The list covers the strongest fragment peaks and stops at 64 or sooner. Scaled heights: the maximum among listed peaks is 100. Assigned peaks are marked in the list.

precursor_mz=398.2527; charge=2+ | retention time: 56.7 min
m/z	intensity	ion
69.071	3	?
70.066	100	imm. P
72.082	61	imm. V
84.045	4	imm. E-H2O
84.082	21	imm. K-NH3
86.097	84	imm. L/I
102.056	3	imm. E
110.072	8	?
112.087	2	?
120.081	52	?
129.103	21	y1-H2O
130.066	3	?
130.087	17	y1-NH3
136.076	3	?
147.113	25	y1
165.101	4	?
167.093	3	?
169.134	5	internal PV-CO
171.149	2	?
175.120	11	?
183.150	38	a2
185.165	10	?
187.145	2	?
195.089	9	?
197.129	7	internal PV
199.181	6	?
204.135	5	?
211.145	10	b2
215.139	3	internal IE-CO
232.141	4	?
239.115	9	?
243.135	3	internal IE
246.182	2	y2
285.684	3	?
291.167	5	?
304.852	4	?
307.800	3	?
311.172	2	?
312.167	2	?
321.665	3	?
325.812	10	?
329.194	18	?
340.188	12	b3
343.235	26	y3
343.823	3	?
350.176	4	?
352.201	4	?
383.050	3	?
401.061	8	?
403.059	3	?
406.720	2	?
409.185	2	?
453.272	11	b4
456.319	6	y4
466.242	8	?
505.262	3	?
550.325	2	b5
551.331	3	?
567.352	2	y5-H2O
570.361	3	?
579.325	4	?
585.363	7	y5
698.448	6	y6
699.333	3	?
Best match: PIELPVK (confidence 99%)
Mods: none; Formula: C38H66N8O10; Calculated mass: 794.4902 Da; Precursor error: +0.8 ppm; Matched intensity: 67%; Protein: SAP domain-containing ribonucleoprotein (SARNP, P82979); Taxon: Homo sapiens; Neutral mass: 794.491 Da; Order not fixed by the main ion series: none

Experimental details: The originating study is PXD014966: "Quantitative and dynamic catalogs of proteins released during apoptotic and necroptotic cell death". Species sampled: Homo sapiens. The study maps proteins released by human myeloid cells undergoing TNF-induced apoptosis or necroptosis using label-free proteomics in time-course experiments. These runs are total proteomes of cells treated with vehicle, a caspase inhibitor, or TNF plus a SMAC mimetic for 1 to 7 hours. Recorded for this sample: time: 7 h; method: label-free. Cleavage enzyme: trypsin. Fragmentation = HCD.